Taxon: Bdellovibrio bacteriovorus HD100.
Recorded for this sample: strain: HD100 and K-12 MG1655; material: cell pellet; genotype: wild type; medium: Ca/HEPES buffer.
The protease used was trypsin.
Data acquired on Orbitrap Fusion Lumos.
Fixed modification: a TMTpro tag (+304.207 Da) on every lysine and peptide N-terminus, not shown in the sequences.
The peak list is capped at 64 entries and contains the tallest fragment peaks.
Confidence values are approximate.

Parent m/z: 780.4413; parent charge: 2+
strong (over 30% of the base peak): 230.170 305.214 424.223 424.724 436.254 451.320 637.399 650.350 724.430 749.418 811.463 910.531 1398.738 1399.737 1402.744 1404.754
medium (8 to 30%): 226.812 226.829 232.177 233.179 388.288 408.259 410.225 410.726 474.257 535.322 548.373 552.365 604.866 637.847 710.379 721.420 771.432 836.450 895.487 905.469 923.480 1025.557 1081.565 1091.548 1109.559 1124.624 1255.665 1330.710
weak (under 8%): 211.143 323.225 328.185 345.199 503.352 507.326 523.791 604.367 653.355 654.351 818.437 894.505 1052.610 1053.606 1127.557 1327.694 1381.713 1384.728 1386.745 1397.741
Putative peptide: MVDVSSWK, 99%
Mods: only the fixed ones
Elemental formula: C58[13C]14H116N12[15N]4O19S
Calculated mass: 1558.8674 Da
Protein match: Oligoribonuclease (Bd1346, Q6MNB4)
Location: 127-134
Taxon: Bdellovibrio bacteriovorus
What each peak is: 305.214 is tag ion, 408.259 is a1, 436.254 is b1, 451.320 is y1, 507.326 is a2, 535.322 is b2, 637.399 is y2, 650.350 is b3, 721.420 is a4, 724.430 is y3, 749.418 is b4, 771.432 is precursor-H2O²⁺, 811.463 is y4, 818.437 is b5-H2O, 836.450 is b5, 895.487 is a6, 905.469 is b6-H2O, 910.531 is y5, 923.480 is b6, 1025.557 is y6, 1081.565 is a7, 1091.548 is b7-H2O, 1109.559 is b7, 1124.624 is y7